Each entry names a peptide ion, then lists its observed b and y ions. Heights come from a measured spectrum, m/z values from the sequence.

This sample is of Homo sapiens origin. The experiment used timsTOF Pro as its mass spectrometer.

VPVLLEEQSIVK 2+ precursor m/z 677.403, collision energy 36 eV
	[246.18,94] (y2)
	[359.27,70] (y3)
	[409.28,94] (b4)
	[446.30,69] (y4)
	[574.36,59] (y5)
	[703.40,88] (y6)
	[832.44,96] (y7)
	[945.53,88] (y8)
	[995.54,27] (b9)
	[1058.61,67] (y9)
	[1157.68,100] (y10)
	[1254.73,48] (y11)

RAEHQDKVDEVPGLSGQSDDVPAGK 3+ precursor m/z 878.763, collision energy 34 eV
	[372.22,47] (y4)
	[471.29,43] (y5)
	[494.25,57] (b4)
	[540.27,77] (b9(2+))
	[604.79,55] (b10(2+))
	[622.31,41] (b5)
	[654.32,70] (b11(2+))
	[664.33,100] (y14(2+))
	[702.85,27] (b12(2+))
	[787.90,77] (b14(2+))
	[788.38,41] (y8)
	[923.96,84] (b17(2+))
	[1060.49,35] (y11)
	[1132.03,60] (b21(2+))
	[1173.57,22] (y12)
	[1180.56,46] (b22(2+))
	[1208.57,22] (b10)
	[1307.63,52] (b11)
	[1327.65,37] (y14)

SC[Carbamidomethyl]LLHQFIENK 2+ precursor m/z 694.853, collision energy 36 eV
	[248.07,71] (b2)
	[261.16,100] (y2)
	[361.15,83] (b3)
	[390.20,70] (y3)
	[474.24,28] (b4)
	[503.28,92] (y4)
	[611.30,54] (b5)
	[650.35,23] (y5)
	[739.36,63] (b6)
	[778.41,46] (y6)
	[886.42,41] (b7)
	[915.47,72] (y7)
	[999.51,43] (b8)
	[1028.55,52] (y8)
	[1128.55,39] (b9)
	[1242.59,29] (b10)

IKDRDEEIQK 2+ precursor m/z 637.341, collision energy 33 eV
	[275.17,71] (y2)
	[628.34,79] (b5)
	[646.34,50] (y5)
	[757.38,45] (b6)
	[886.43,100] (b7)
	[917.47,6] (y7)
	[999.51,50] (b8)
	[1032.50,58] (y8)
	[1127.57,36] (b9)

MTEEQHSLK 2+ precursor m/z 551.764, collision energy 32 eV
	[484.29,45] (y4)
	[612.35,54] (y5)
	[741.39,85] (y6)
	[870.43,100] (y7)
	[956.41,11] (b8)
	[971.48,25] (y8)

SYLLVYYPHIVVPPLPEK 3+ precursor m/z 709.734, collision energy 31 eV
	[364.19,88] (b3)
	[477.27,10] (b4)
	[564.84,56] (y10(2+))
	[583.34,41] (y5)
	[613.37,68] (y11(2+))
	[680.40,72] (y6)
	[694.90,65] (y12(2+))
	[776.43,46] (y13(2+))
	[779.47,86] (y7)
	[825.97,100] (y14(2+))
	[878.53,50] (y8)
	[882.51,67] (y15(2+))
	[939.05,85] (y16(2+))
	[991.62,59] (y9)
	[1128.68,63] (y10)
	[1225.73,51] (y11)

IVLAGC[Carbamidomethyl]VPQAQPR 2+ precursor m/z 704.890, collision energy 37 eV
	[213.16,74] (b2)
	[326.24,49] (b3)
	[400.23,34] (y3)
	[471.27,35] (y4)
	[614.33,33] (b6)
	[696.38,63] (y6)
	[795.45,22] (y7)
	[955.48,22] (y8)
	[1009.55,12] (b10)
	[1012.50,53] (y9)
	[1083.54,100] (y10)
	[1196.62,26] (y11)

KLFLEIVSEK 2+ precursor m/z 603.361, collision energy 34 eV
	[363.19,55] (y3)
	[462.26,45] (y4)
	[502.34,63] (b4)
	[631.38,100] (b5)
	[704.38,19] (y6)
	[744.47,33] (b6)
	[817.47,83] (y7)
	[964.53,45] (y8)

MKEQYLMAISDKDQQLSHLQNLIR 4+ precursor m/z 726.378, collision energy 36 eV
	[288.20,61] (y2)
	[340.66,72] (b5(2+))
	[389.19,45] (b3)
	[447.27,11] (y7(2+))
	[490.79,46] (y8(2+))
	[498.24,100] (b8(2+))
	[515.33,57] (y4)
	[517.24,28] (b4)
	[547.33,28] (y9(2+))
	[611.36,29] (y10(2+))
	[643.39,68] (y5)
	[675.39,27] (y11(2+))
	[680.31,42] (b5)
	[732.90,48] (y12(2+))
	[756.47,36] (y6)
	[793.39,30] (b6)
	[796.95,18] (y13(2+))
	[854.46,41] (y14(2+))
	[893.53,33] (y7)
	[897.98,45] (y15(2+))
	[924.43,47] (b7)
	[954.52,46] (y16(2+))
	[980.56,33] (y8)
	[990.04,29] (y17(2+))
	[995.47,32] (b8)
	[1005.49,62] (b17(2+))
	[1055.56,51] (y18(2+))
	[1093.65,39] (y9)
	[1112.10,71] (y19(2+))
	[1193.63,43] (y20(2+))
	[1194.59,12] (b20(2+))
	[1195.58,10] (b10)
	[1221.71,33] (y10)
	[1251.61,24] (b21(2+))
	[1349.76,50] (y11)

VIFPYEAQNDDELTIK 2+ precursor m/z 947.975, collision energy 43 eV
	[260.20,81] (y2)
	[360.23,25] (b3)
	[457.28,21] (b4)
	[474.33,35] (y4)
	[603.37,46] (y5)
	[620.34,60] (b5)
	[749.39,28] (b6)
	[820.42,42] (b7)
	[833.43,19] (y7)
	[947.47,100] (y8)
	[948.48,39] (b8)
	[1075.53,83] (y9)
	[1146.56,42] (y10)
	[1275.61,39] (y11)
	[1292.58,38] (b11)
	[1438.67,27] (y12)
	[1534.71,26] (b13)
	[1535.72,62] (y13)